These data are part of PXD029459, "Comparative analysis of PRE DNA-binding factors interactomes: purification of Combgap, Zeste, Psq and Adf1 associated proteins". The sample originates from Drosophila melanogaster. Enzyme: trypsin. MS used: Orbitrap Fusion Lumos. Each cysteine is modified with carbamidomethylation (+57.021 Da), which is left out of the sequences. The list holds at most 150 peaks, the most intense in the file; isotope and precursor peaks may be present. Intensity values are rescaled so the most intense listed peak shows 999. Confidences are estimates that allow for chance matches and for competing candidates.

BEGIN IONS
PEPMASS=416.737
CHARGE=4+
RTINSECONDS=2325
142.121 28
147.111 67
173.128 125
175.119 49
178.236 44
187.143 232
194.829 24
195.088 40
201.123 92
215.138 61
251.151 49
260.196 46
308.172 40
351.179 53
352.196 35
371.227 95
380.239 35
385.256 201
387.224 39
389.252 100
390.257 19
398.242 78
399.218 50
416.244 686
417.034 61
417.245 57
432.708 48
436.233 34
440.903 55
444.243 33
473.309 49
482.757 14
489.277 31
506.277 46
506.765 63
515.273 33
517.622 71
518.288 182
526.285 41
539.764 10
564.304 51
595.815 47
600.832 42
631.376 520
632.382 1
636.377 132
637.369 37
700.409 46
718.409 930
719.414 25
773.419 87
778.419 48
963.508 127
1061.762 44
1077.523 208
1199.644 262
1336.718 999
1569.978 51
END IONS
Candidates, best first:
#1 LTLHGLQQHYVNLK (confidence 99%)
Modified residues: none; Share of listed intensity explained: 33%; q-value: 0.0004; From protein: ATP-dependent RNA helicase WM6 (Hel25E, Q27268)
Peak assignments: 147.111 = y1, 187.143 = a2, 215.138 = b2, 260.196 = y2, 308.172 = int(LHG), 352.196 = int(TLH), 387.224 = y6++, 473.309 = y4, 506.277 = b9-NH3++, 506.765 = y8-NH3++, 515.273 = y8++, 517.622 = y13+++, 636.377 = y5, 773.419 = y6, 1199.644 = y10, 1336.718 = y11